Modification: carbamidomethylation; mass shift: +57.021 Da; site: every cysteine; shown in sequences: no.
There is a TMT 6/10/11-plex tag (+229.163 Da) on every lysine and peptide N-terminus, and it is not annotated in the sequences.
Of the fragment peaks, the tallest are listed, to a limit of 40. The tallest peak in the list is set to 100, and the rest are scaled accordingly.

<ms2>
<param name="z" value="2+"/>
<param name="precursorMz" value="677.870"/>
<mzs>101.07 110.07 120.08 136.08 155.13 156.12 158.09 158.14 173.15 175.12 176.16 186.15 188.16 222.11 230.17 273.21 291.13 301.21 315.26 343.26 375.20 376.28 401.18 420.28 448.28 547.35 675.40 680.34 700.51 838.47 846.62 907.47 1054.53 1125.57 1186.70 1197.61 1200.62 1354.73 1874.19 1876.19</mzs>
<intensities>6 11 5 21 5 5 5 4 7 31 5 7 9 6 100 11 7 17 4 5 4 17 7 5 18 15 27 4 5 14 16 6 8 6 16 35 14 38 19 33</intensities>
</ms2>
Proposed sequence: AFVQYVNER - high
Share of listed intensity explained: 59%
Bond coverage: 6 of 8
Residues the ladder does not order: V6-E8
Peak labels:
| m/z | ion |
|---|---|
| 101.07 | immonium Q |
| 120.08 | immonium F |
| 136.08 | immonium Y |
| 158.09 | y1-NH3 |
| 175.12 | y1 |
| 230.17 | whole tag |
| 273.21 | a1 |
| 301.21 | b1 |
| 375.20 | int. FVQ |
| 401.18 | y3-NH3 |
| 420.28 | a2 |
| 448.28 | b2 |
| 547.35 | b3 |
| 675.40 | b4 |
| 680.34 | y5 |
| 838.47 | b5 |
| 907.47 | y7 |
| 1054.53 | y8 |
| 1354.73 | parent |

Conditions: Sample from Homo sapiens. Sample details: strain: iPSC line with NKX2-1 GFP and SFTPC tdTomato reporters; material: iPSC-derived alveolar epithelial type 2 cells; genotype: doxycycline-inducible KRAS G12D in AAVS1; extract: whole proteome; tmt mix: doxycycline vs vehicle. The digestion used trypsin. Mass spectrometer: Q Exactive HF-X. Processing: isotope clusters collapsed and converted to charge 1; other peaks left as measured.